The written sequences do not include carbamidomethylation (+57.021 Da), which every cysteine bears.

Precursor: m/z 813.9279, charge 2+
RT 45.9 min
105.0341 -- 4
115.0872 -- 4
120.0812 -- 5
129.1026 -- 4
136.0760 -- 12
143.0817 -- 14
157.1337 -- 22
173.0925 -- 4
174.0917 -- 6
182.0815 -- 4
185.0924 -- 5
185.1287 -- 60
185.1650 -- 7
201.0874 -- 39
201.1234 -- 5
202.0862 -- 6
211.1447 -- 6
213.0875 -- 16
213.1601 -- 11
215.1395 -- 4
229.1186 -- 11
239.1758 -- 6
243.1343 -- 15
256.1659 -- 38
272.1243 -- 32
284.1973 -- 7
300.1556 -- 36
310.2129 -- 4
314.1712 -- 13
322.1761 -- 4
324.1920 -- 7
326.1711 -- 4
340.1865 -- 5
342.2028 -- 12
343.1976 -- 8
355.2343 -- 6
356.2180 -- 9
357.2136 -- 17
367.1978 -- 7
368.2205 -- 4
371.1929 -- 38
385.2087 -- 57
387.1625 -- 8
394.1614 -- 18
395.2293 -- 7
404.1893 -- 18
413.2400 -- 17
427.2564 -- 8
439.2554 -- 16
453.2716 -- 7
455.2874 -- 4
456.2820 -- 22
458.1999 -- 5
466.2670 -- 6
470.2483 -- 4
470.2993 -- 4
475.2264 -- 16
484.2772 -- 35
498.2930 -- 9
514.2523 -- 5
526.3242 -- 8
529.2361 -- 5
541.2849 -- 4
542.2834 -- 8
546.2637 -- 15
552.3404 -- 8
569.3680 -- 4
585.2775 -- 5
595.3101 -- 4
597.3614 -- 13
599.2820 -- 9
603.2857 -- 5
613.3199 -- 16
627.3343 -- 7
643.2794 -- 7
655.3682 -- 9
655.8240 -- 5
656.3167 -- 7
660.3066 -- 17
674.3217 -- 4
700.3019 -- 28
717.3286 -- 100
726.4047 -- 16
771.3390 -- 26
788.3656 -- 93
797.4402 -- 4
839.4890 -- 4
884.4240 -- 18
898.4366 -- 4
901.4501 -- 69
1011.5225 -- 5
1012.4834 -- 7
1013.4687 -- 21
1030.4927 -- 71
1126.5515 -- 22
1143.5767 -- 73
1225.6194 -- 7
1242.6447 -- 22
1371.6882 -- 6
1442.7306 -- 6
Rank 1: LAAEVLELAGNAARDN
Est. probability: 99%
Mods: none | Mass error: +2.4 ppm | Share of listed intensity explained: 81% | Bond coverage: 12 of 15 | Specificity: one end was not made by the enzyme | Order taken from the database: L1-A2, R14-N16
Assigned peaks: 115.0872 [internal AA-CO], 143.0817 [internal AA], 157.1337 [a2], 173.0925 [internal AE-CO], 185.1287 [b2], 185.1650 [internal VL-CO], 201.0874 [internal AE], 201.1234 [internal EV-CO], 213.1601 [internal VL], 215.1395 [internal LE-CO], 229.1186 [internal EV], 243.1343 [internal LE], 256.1659 [b3], 272.1243 [internal AAE], 300.1556 [internal AEV], 314.1712 [internal ELA], 324.1920 [internal EVL-H2O], 342.2028 [internal EVL], 356.2180 [internal LEL], 357.2136 [a4], 367.1978 [b4-H2O], 371.1929 [internal AAEV], 385.2087 [b4], 387.1625 [y3-NH3], 404.1893 [y3], 413.2400 [internal AEVL], 427.2564 [internal LELA], 455.2874 [internal VLEL], 456.2820 [a5], 458.1999 [y4-NH3], 466.2670 [b5-H2O], 475.2264 [y4], 484.2772 [b5], 529.2361 [y5-NH3], 546.2637 [y5], 569.3680 [a6], 597.3614 [b6], 643.2794 [y6-NH3], 660.3066 [y6], 700.3019 [y7-NH3], 717.3286 [y7], 726.4047 [b7], 771.3390 [y8-NH3], 788.3656 [y8], 839.4890 [b8], 884.4240 [y9-NH3], 901.4501 [y9], 1012.4834 [y10-H2O], 1013.4687 [y10-NH3], 1030.4927 [y10], 1126.5515 [y11-NH3], 1143.5767 [y11], 1225.6194 [y12-NH3], 1242.6447 [y12], 1371.6882 [y13], 1442.7306 [y14]

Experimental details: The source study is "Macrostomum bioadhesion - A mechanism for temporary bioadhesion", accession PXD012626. The origin of the sample is Macrostomum lignano. Conditions of this sample: strain: DV1; material: tail tissue; extract: deglycosylated. enzyme=Lys-N. Data were collected with HCD fragmentation on Q Exactive.